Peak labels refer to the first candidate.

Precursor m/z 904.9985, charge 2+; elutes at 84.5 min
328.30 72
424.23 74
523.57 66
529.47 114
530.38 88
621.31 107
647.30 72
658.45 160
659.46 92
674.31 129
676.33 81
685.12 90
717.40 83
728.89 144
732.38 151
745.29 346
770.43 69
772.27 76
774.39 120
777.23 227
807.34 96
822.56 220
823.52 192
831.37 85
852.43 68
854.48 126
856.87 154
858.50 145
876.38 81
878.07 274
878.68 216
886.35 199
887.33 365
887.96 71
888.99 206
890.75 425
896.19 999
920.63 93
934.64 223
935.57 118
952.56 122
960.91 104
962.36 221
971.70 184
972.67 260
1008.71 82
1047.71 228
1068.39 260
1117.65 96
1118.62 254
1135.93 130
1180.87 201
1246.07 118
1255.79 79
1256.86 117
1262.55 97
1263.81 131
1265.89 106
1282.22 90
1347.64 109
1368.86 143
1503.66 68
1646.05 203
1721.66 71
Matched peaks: 529.47 [y5], 658.45 [y6 +E], 745.29 [y7 +S], 858.50 [y8 +I], 971.70 [y9 +L], 1118.62 [y10 +F], 1255.79 [y11 +H], 1368.86 [y12 +L], 685.12 [y12(2+)], 777.23 [y14(2+) +AI], 328.30 [b3 +QQA], 424.23 [b4-17], 674.31 [b6-17], 934.64 [b8-17], 1047.71 [b9-17], 1263.81 [b11-17], 896.19 [p-18(2+)], 935.57 [b8-17 13C]
Likeliest peptide: QQAILHFLISEPEGVK, almost certain, 99%
PTMs: none; Elemental formula: C83H133N21O24; Calculated monoisotopic mass: 1807.9832 Da; Cleavages seen: 10 of 15; Organism: Bacillus subtilis; Order taken from the database: P12-K16

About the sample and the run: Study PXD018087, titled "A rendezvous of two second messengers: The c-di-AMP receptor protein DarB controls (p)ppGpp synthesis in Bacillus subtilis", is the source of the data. Organism of origin: Bacillus subtilis subsp. subtilis str. 168. Recorded for this sample: strain: 168; material: affinity pull-down eluate; extract: SDS-PAGE gel band, in-gel trypsin digest. enzyme=trypsin. The method of fragmentation was CID. Expect fragment mass errors of up to 0.5 m/z.